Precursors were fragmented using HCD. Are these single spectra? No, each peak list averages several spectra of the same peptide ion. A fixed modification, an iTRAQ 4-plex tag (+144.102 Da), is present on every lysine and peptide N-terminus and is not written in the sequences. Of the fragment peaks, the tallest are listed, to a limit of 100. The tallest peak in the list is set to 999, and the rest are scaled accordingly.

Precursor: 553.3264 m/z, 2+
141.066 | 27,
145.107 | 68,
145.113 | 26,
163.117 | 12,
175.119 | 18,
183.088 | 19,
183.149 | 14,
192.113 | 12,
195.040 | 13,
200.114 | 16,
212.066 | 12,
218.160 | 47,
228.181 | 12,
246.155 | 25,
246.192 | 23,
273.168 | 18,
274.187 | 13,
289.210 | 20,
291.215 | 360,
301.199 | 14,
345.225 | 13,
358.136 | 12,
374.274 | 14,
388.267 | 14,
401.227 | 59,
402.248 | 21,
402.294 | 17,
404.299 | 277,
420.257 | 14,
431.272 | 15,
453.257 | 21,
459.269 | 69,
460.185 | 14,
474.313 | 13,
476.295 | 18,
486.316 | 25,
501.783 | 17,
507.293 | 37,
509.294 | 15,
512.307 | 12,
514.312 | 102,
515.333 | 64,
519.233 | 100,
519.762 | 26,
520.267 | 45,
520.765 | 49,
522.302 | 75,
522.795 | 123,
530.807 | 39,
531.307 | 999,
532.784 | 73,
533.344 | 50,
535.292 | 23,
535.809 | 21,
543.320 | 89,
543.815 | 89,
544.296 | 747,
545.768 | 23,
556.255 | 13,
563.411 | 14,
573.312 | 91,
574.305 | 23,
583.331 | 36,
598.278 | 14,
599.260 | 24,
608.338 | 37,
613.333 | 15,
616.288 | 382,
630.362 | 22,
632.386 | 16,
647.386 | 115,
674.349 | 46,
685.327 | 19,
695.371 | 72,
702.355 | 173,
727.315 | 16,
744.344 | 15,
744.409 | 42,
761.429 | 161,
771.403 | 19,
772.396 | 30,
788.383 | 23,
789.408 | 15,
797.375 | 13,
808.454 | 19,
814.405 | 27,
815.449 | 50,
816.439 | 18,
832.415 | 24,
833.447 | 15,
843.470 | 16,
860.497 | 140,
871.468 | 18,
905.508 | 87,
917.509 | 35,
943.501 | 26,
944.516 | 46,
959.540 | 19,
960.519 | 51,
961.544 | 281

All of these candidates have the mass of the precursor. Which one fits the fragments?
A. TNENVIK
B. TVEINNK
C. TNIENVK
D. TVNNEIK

It's D: TVNNEIK. Count of matched b and y ions: 6 for A, 7 for B, 4 for C and 11 for D.

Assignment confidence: 0.99
Peak assignments:
| m/z | ion |
|---|---|
| 145.107 | tag ion |
| 218.160 | a1+ |
| 246.155 | b1+ |
| 274.187 | y1-NH3+ |
| 291.215 | y1+ |
| 345.225 | b2+ |
| 358.136 | internal NNE |
| 404.299 | y2+ |
| 431.272 | a3+ |
| 459.269 | b3+ |
| 515.333 | y3-H2O+ |
| 533.344 | y3+ |
| 573.312 | b4+ |
| 630.362 | y4-NH3+ |
| 647.386 | y4+ |
| 685.327 | b5-NH3+ |
| 702.355 | b5+ |
| 744.409 | y5-NH3+ |
| 761.429 | y5+ |
| 843.470 | y6-NH3+ |
| 860.497 | y6+ |